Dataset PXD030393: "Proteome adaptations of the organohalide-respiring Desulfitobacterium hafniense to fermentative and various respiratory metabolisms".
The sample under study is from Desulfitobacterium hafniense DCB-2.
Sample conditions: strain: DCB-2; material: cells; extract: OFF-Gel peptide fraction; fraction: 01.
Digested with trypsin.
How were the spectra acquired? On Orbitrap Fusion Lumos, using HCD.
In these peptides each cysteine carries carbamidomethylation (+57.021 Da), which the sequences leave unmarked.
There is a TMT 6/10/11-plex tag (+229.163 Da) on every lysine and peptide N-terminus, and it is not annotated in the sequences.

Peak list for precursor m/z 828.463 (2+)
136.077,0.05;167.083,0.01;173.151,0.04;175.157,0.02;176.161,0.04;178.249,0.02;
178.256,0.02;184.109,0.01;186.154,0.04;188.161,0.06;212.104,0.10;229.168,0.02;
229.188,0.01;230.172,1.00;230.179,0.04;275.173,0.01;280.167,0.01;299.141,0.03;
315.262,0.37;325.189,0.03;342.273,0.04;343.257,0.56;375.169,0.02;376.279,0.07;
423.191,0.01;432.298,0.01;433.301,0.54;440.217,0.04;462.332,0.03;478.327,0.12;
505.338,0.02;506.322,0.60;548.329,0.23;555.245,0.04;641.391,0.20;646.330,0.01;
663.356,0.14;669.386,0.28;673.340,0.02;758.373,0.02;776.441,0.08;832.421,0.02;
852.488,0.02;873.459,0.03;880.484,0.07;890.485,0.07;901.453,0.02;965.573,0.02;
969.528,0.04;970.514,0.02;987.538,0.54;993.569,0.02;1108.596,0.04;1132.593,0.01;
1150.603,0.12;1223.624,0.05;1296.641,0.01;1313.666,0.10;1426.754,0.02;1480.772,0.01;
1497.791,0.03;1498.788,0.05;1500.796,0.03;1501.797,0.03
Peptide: IYYPNIDDGK
Probability: 0.99
Molecular formula: C71[13C]8H120N14[15N]2O22; Monoisotopic mass: 1654.8972 Da; Intensity explained: 88%; Backbone bonds with an ion: 9 of 9; Source protein: GerMN domain-containing protein (Dhaf_0896, B8FY72); Stretches of unproven order: none
Peak assignments: {"230.172": "intact tag", "506.322": "b2", "343.257": "b1", "433.301": "y2", "987.538": "y7", "315.262": "a1", "669.386": "b3", "548.329": "y3", "641.391": "a3", "663.356": "y4", "478.327": "a2", "1150.603": "y8", "212.104": "int. PN", "1313.666": "y9", "776.441": "y5", "880.484": "b5", "890.485": "y6", "376.279": "y1", "1223.624": "b8", "136.077": "Y immonium", "440.217": "int. PNID", "555.245": "int. PNIDD", "969.528": "y7-H2O", "1108.596": "b7", "873.459": "y6-NH3", "325.189": "int. PNI", "965.573": "a6", "852.488": "a5", "375.169": "int. YPN", "970.514": "y7-NH3", "993.569": "b6", "1132.593": "y8-H2O", "184.109": "int. PN-CO", "646.330": "y4-NH3", "1296.641": "y9-NH3"}